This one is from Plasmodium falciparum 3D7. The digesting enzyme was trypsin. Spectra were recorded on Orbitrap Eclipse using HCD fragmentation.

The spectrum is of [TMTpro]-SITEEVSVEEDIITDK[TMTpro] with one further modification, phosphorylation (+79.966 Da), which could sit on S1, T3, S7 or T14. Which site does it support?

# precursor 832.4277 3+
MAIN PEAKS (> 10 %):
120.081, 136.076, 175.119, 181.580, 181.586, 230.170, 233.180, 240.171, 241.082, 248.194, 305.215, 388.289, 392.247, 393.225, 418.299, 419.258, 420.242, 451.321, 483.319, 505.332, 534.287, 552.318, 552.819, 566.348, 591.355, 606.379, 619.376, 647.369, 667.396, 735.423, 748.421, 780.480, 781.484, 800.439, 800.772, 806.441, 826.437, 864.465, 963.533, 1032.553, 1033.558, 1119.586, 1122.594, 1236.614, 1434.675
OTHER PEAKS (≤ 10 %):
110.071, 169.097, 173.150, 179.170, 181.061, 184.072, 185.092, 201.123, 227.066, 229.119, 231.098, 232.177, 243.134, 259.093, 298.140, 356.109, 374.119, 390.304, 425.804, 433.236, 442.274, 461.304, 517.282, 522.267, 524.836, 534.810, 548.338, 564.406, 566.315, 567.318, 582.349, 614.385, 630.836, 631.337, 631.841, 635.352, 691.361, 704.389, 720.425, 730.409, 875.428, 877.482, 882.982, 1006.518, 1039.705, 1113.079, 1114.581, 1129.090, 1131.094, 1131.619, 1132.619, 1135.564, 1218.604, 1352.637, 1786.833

The observation of b4 at 735.423, b5 at 864.465 and b6 at 963.533 is consistent with S7 and inconsistent with T3. Looking at b1 at 392.247, b4 at 735.423 and b5 at 864.465, the match is with S7, not with S1. Ion(s) y3 at 667.396 and y4 at 780.480: match for S7, no match for T14. The position is S7, as in [TMTpro]-SITEEVS[Phospho]VEEDIITDK[TMTpro].

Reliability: 99%
Matched peaks:
cleaved tag	305.215
int. EED-H2O	356.109
int. EED	374.119
b1	392.247
y1	451.321
b2	505.332
y2-H2O	548.338
y2	566.348
b3	606.379
y3	667.396
b4	735.423
y4	780.480
b5	864.465
b6	963.533
b7-H3PO4	1032.553
b7-H3PO4 13C	1033.558
b8-H3PO4	1131.619